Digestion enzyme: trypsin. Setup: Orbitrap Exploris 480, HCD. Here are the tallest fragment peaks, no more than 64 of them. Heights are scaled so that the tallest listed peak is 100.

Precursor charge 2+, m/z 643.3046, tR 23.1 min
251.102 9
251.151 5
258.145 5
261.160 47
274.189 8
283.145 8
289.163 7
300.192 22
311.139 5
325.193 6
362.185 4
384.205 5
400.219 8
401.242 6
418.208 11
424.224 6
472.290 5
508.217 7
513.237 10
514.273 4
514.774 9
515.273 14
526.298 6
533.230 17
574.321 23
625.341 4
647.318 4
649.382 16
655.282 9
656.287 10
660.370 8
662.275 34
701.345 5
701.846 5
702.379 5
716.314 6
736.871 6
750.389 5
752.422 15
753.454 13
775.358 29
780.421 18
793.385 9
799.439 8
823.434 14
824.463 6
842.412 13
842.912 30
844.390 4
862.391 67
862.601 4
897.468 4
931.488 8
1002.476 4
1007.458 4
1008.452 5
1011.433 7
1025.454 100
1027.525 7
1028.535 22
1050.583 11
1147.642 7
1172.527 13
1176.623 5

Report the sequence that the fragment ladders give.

For the precursor at m/z 643.3046 in charge state 2+, the neutral mass is 1284.595 Da.

The y-ion series, read from the C-terminus, with a start of 19.018 (water plus a proton):
y2 289.163: +270.145 = a gap (could be N + R, in either order)
y3 418.208: +129.045 = E
y4 533.230: +115.022 = D
y5 662.275: +129.045 = E
y6 775.358: +113.083 = L/I
y7 862.391: +87.033 = S
y8 1025.454: +163.063 = Y
y9 1172.527: +147.073 = F
Remainder from the last y ion to MH+: 113.07 = L/I

b-ion series, N-terminus onward, starting at 1.007 (a proton):
b2 261.160: +260.153 = a gap (could be F + L/I, in either order)
b3 424.224: +163.064 = Y

Sequence with mass gaps: LFYSLEDE{270.145}. L stands for leucine or isoleucine, which have the same mass.

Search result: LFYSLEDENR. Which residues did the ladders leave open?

The gap of 270.145 is NR, calculated 270.144.
Its calculated mass is 1284.599 Da, and the precursor gives 1284.595.

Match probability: 0.99
Fragment assignments: 289.163 y2 | 418.208 y3 | 533.230 y4 | 662.275 y5 | 775.358 y6 | 862.391 y7 | 1025.454 y8 | 513.237 y8++ | 1172.527 y9 | 261.160 b2 | 424.224 b3 | 844.390 y7-H2O | 251.102 YS internal | 283.145 FY-CO internal | 311.139 FY internal